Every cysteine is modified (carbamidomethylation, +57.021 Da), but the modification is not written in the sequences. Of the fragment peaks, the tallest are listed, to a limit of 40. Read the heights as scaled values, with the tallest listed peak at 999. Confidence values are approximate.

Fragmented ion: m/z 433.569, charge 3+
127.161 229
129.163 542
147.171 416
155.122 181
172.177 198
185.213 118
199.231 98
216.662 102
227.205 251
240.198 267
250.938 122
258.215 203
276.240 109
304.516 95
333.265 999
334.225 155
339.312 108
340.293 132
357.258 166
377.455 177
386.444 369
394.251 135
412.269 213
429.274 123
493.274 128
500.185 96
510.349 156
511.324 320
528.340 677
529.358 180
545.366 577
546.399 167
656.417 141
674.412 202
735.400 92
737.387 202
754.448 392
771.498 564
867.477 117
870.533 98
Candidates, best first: {"GNEKVPEIVGEK": "60%"}
Matched peaks: no ion series assigned

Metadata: Sample details: run type: standard. Ion dissociation was performed by HCD. Source: synthetic peptides.